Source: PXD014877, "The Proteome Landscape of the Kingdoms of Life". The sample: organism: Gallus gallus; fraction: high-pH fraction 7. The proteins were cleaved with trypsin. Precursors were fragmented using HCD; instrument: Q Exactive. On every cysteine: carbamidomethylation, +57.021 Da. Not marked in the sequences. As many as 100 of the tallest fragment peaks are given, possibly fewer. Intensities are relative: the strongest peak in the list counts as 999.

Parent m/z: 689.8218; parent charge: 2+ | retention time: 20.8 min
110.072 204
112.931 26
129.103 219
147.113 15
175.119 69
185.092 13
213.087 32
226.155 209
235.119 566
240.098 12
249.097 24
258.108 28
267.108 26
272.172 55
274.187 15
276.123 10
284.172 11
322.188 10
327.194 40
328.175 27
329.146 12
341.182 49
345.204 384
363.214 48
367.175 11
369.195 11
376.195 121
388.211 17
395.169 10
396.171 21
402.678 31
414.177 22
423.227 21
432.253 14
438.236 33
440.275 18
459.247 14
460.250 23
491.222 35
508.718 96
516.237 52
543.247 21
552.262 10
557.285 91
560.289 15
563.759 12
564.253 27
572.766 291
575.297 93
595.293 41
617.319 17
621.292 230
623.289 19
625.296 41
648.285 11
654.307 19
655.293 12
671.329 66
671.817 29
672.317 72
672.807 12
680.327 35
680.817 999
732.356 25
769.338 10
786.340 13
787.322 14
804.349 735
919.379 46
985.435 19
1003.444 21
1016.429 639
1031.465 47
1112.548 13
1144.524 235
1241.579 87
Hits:
#1 HPKPDPSEDNSR (almost certain)
PTMs: none | Explained intensity: 81% | Cleavages seen: 8 of 11 | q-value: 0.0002 | Observed mass: 1377.629 Da | Order taken from the database: P6-E8, N10-S11
Marked peaks: 175.12 -> y1 +R | 376.20 -> y3 +NS | 491.22 -> y4 +D | 804.35 -> y7 +PSE | 402.68 -> y7++ | 919.38 -> y8 +D | 1016.43 -> y9 +P | 508.72 -> y9++ | 1144.52 -> y10 +K | 572.77 -> y10++ | 1241.58 -> y11 +P | 621.29 -> y11++ | 235.12 -> b2 +HP | 363.21 -> b3 +K | 575.30 -> b5 +PD | 1003.44 -> b9 | 786.34 -> y7-H2O | 787.32 -> y7-NH3 | 563.76 -> y10-H2O++ | 564.25 -> y10-NH3++ | 345.20 -> b3-H2O | 557.29 -> b5-H2O | 985.44 -> b9-H2O | 680.82 -> p-H2O++ | 185.09 -> PS internal | 213.09 -> PD internal | 226.16 -> PK internal | 341.18 -> KPD internal | 438.24 -> PKPD internal | 110.07 -> H immonium